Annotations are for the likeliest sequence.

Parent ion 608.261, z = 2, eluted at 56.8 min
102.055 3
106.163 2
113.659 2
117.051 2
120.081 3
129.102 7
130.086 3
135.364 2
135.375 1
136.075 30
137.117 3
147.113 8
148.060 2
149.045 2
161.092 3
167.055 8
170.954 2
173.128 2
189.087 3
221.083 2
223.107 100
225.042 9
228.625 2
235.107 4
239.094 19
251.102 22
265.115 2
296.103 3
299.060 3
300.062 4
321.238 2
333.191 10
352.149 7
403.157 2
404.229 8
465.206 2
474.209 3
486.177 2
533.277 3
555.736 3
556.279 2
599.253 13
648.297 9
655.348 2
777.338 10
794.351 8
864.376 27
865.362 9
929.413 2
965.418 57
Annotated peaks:
147.113  y(1)
333.191  y(2)
404.229  y(3)
648.297  y(5)
777.338  y(6)
864.376  y(7)
965.418  y(8)
251.102  b(2)
352.149  b(3)
129.102  y(1)-18
130.086  y(1)-17
474.209  y(8)-18^2
555.736  y(9)-18^2
223.107  a(2)
599.253  p-18^2
161.092  internal TS-28
189.087  internal TS
265.115  internal YT
102.055  Imm-E
136.075  Imm-Y
Matches: {"SYTSEDEAWK": "confident"}
Formula: C53H74N12O21
Monoisotopic mass: 1214.5091 Da

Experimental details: Taxon: Homo sapiens. The sample was digested using trypsin. Fragmented using HCD.